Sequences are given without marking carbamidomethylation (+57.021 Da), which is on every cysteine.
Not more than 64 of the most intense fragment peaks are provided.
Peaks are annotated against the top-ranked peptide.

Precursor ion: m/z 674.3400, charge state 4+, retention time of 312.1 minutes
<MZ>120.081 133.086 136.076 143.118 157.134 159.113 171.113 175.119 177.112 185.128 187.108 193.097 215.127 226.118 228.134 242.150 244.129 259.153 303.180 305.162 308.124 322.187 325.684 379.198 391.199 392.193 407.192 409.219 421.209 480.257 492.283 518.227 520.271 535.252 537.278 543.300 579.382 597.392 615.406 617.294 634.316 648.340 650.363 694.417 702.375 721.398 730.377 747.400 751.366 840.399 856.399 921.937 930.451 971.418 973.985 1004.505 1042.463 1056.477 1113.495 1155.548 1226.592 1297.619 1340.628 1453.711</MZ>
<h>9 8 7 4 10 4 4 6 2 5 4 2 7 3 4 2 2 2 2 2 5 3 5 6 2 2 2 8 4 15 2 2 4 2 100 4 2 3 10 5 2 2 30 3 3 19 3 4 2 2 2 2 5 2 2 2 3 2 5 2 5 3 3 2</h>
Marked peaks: 175.119 is y(1) +R | 322.187 is y(2) +F | 409.219 is y(3) +S | 480.257 is y(4) +A | 537.278 is y(5) +G | 650.363 is y(6) +I | 325.684 is y(6)^2+ | 721.398 is y(7) +A | 973.985 is y(19)^2+ | 187.108 is b(2) +VS | 244.129 is b(3) +G | 407.192 is b(4) +Y | 520.271 is b(5) +L | 634.316 is b(6) +N | 747.400 is b(7) +L | 1004.505 is b(10) +AAD | 930.451 is b(18)^2+ | 305.162 is y(2)-NH3 | 392.193 is y(3)-NH3 | 226.118 is b(3)-H2O | 617.294 is b(6)-NH3 | 730.377 is b(7)-NH3 | 921.937 is b(18)-NH3^2+ | 159.113 is a(2) | 379.198 is a(4) | 492.283 is a(5) | 143.118 is internal GL-CO | 157.134 is internal LA-CO | 171.113 is internal GL | 185.128 is internal LA | 228.134 is internal LN | 242.150 is internal GLA | 308.124 is internal SGY | 391.199 is internal YLN | 421.209 is internal SGYL | 120.081 is immonium F | 136.076 is immonium Y
Sequence: VSGYLNLAADLAHNFTDGLAIGASFR isolated at M+1
Conf.: fair, 80%
Runners-up: VSGYLNLAADLAHN[Deamidated]FTDGLAIGASFR (speculative, 5%)
The 1 Da shift has two readings: isotope or deamidation.
Protein match: Zinc transporter SLC39A7 (SLC39A7, Q92504); Location: 317-342; Taxon: Homo sapiens; Measured neutral mass: 2693.331 Da (M+1 peak)

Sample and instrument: Derived from Homo sapiens. The sample: material: cells. Protease: trypsin. The technique used to fragment the peptides was HCD.